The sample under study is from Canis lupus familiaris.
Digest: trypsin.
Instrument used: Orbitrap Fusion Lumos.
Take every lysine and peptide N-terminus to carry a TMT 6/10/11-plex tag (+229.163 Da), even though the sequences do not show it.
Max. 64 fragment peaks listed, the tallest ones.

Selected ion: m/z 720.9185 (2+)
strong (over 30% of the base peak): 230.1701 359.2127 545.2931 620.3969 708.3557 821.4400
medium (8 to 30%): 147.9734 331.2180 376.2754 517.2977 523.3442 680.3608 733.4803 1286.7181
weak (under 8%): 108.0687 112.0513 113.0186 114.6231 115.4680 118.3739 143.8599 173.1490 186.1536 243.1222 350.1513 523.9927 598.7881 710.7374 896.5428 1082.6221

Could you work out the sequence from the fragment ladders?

Neutral mass 1439.822 Da (precursor m/z 720.9185, 2+).

y ladder, starting at 19.018 for water plus a proton, read from the C-terminus:
y1 376.2754: +357.2576 = K(+229.16)
y2 523.3442: +147.0688 = F
y3 620.3969: +97.0527 = P
y4 733.4803: +113.0834 = L/I
y5 896.5428: +163.0625 = Y
y6 1082.6221: +186.0793 = W
Final y -> MH+: 358.21 = E with the terminal +229.16

b series, reading in from the N-terminus, initial value a proton (1.007):
b1 359.2127: +358.2054 = E with the terminal +229.16
b2 545.2931: +186.0804 = W
b3 708.3557: +163.0626 = Y
b4 821.4400: +113.0843 = L/I
Whole peptide (MH+, less water) minus the last b ion: 601.38 = unidentified residues

The peptide in the match is EWYIPFK, at 1439.822 Da by calculation. The masses do not tell L from I, so that choice is not read from the ladders.

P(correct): 99%
Fragment matches: 230.1701 whole tag; 331.2180 a1+; 350.1513 WY internal; 359.2127 b1+; 376.2754 y1+; 517.2977 a2+; 523.3442 y2+; 545.2931 b2+; 620.3969 y3+; 680.3608 a3+; 708.3557 b3+; 733.4803 y4+; 821.4400 b4+; 896.5428 y5+; 1082.6221 y6+